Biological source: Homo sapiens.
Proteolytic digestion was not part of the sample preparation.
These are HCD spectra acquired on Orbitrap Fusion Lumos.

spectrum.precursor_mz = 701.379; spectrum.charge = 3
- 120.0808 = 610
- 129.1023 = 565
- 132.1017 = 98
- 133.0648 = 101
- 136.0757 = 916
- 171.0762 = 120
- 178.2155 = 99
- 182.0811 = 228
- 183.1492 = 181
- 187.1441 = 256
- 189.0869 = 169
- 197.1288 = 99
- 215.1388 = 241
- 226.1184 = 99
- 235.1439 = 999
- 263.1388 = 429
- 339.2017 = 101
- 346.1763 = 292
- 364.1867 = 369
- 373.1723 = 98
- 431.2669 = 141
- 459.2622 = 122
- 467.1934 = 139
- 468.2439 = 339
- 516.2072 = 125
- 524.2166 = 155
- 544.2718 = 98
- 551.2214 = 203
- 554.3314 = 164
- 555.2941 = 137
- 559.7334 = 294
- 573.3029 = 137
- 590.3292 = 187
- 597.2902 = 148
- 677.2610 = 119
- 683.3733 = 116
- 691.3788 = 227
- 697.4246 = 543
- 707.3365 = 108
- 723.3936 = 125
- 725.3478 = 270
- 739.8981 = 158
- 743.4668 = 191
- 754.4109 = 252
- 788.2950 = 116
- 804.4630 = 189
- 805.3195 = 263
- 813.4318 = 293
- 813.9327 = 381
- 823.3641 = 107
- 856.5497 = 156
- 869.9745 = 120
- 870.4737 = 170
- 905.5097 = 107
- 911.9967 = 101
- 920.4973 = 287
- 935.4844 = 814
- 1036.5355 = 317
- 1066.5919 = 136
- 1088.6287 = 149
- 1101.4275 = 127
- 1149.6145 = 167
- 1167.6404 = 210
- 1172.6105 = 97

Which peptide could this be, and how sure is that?
VYTLFSNKITPIQSKEAY, secure, 99%

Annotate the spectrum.
120.0808 -> F immonium | 136.0757 -> Y immonium | 182.0811 -> y1 | 187.1441 -> TL-28 internal | 197.1288 -> TL-18 internal | 215.1388 -> TL internal | 235.1439 -> a2 | 263.1388 -> b2 | 339.2017 -> PIQ internal | 346.1763 -> b3-18 | 364.1867 -> b3 | 459.2622 -> b4-18 | 468.2439 -> y8^2+ | 554.3314 -> PIQSK internal | 597.2902 -> y5 | 683.3733 -> PIQSKE internal | 707.3365 -> y6-18 | 725.3478 -> y6 | 739.8981 -> y13^2+ | 813.4318 -> y14^2+ | 813.9327 -> y14^2+ isotope | 869.9745 -> y15^2+ | 870.4737 -> y15^2+ isotope | 920.4973 -> y16^2+ | 935.4844 -> y8 | 1036.5355 -> y9 | 1066.5919 -> b9 | 1149.6145 -> y10 | 1167.6404 -> b10

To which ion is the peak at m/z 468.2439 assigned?
m/z 468.2439 is identified as y8^2+, representing the last 8 residues (PIQSKEAY), charge 2+.